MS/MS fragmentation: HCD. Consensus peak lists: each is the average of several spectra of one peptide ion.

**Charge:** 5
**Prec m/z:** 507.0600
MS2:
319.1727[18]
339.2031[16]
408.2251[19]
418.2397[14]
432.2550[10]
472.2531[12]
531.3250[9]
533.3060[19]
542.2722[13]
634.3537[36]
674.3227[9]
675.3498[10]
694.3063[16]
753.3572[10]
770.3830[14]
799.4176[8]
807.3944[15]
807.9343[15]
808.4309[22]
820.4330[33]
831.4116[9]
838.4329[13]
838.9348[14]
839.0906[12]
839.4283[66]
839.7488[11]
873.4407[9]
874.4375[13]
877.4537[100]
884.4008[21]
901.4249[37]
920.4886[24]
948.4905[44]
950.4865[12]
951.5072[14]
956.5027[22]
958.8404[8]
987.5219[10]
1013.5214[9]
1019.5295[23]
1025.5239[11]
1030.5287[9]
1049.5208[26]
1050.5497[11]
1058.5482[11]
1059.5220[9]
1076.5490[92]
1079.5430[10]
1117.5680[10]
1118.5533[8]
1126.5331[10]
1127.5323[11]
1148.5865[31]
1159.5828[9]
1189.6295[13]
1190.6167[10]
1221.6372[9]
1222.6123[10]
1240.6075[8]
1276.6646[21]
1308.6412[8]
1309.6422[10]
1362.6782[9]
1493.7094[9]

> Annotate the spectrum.
y(3)	319.17
y(4)	432.26
y(5)	533.31
y(6)	634.35
y(7)	820.43
y(8)	877.45
y(9)	948.49
y(10)	1019.53
y(11)	1076.55
y(12)	1189.63
y(13)	1276.66
y(16)^2	807.93
b(5)	542.27
b(7)	770.38
y(11)-H2O	1058.55
y(11)-NH3	1059.52
y(16)-NH3^2	799.42
y(20)-H2O^2	1079.54
b(7)-NH3	753.36
b(9)-CH4SO	950.49
PQI internal	339.20
y(16)^2 isotope	808.43
y(12) isotope	1190.62

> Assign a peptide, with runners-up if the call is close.
GAINWDLM[Oxidation]PQISIGAAGWTTLGSR [very likely]; GAINWDLMP[Oxidation]QISIGAAGWTTLGSR [long shot]

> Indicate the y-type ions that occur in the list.
y3, y4, y5, y6, y7, y8, y9, y10, y11, y12, y13 and y16.